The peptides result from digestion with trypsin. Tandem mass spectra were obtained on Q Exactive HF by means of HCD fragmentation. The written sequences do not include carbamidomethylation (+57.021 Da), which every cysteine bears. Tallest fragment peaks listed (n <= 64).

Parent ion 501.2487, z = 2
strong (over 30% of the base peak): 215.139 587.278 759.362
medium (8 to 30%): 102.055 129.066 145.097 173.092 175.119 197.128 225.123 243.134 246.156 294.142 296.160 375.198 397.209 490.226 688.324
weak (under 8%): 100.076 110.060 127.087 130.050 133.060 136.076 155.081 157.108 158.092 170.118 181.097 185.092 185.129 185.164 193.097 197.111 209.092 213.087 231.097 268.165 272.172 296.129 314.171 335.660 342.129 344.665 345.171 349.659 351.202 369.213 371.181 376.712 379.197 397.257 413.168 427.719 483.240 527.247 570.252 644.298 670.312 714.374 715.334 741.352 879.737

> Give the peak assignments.
175.119: y1
246.156: y2
375.198: y3
490.226: y4
587.278: y5
294.142: y5(2+)
688.324: y6
344.665: y6(2+)
759.362: y7
243.134: b2
314.171: b3
157.108: y1-H2O
158.092: y1-NH3
570.252: y5-NH3
670.312: y6-H2O
335.660: y6-H2O(2+)
741.352: y7-H2O
371.181: y7-H2O(2+)
427.719: y8-H2O(2+)
225.123: b2-H2O
296.160: b3-H2O
397.209: b4-H2O
102.055: a1
215.139: a2
145.097: internal AT-CO
155.081: internal AT-H2O
173.092: internal AT
185.092: internal PD-CO
185.129: internal IA
213.087: internal PD
342.129: internal PDE
413.168: internal PDEA

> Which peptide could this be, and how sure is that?
EIATPDEAR - almost certain

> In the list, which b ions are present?
b2 and b3.

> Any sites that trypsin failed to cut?
No.

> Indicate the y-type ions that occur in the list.
y1, y2, y3, y4, y5, y6 and y7.

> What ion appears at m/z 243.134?
The ion observed at m/z 243.134 is b2. It represents the first 2 residues (EI), charge 1+.